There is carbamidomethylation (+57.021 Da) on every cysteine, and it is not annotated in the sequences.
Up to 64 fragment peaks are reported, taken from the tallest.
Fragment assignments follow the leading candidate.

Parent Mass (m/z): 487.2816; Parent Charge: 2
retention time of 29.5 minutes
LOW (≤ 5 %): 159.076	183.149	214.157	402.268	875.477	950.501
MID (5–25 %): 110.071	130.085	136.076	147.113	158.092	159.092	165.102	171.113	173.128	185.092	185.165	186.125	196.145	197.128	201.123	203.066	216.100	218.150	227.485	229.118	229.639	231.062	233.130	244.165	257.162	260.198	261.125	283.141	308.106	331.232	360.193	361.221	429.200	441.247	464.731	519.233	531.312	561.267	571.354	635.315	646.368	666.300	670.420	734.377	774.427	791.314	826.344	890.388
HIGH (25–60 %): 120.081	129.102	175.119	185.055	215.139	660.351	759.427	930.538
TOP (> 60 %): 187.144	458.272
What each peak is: 187.144 [a2+]; 759.427 [y7+]; 129.102 [y1-H2O+]; 660.351 [y6+]; 215.139 [b2+]; 147.113 [y1+]; 197.128 [b2-H2O+]; 201.123 [y2-NH3+]; 429.200 [VEEA internal]; 218.150 [y2+]; 531.312 [y5+]; 331.232 [y3+]; 130.085 [y1-NH3+]; 402.268 [y4+]
Candidates: {"TLVEEALAK": 0.99}
Formula: C43H76N10O15
Error: -0.5 ppm
Backbone bonds with an ion: 7 of 8
Precursor neutral mass: 972.549 Da

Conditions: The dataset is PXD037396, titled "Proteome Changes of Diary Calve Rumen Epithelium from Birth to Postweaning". The sample was obtained from Bos taurus. Conditions of this sample: strain: Holstein; material: rumen epithelium. The protease used was trypsin. The measurements used Q Exactive HF as the mass spectrometer and HCD for fragmentation.